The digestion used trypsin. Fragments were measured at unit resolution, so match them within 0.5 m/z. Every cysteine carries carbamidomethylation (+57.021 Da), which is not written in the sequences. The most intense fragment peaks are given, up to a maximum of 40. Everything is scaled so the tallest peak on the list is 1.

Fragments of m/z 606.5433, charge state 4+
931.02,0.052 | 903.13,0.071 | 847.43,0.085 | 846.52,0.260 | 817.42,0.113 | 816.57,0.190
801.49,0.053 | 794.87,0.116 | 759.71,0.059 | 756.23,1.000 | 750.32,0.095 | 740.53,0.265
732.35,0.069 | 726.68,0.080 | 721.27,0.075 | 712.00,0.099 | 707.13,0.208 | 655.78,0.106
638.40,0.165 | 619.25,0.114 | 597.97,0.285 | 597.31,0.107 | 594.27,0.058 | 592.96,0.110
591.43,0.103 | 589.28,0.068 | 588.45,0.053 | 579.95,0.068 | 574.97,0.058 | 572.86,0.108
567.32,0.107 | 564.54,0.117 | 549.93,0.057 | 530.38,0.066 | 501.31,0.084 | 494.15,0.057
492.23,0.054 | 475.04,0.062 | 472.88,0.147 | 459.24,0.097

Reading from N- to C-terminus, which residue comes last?
Lysine (K).

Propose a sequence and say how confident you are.
KLHGDSPYFVMFGPDICGPGTK (99%)

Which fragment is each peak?
740.53: b13(2+) | 846.52: b15(2+) | 638.40: b6 or b11(2+) | 472.88: y9(2+) | 619.25: y6 | 572.86: b10(2+) | 712.00: b12(2+) | 459.24: y5 | 501.31: y10(2+) | 903.13: b16(2+) | 732.35: y7 | 574.97: y11(2+)

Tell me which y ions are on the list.
y5, y6, y7, y9, y10 and y11.

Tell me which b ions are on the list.
b10, b12, b13, b15 and b16.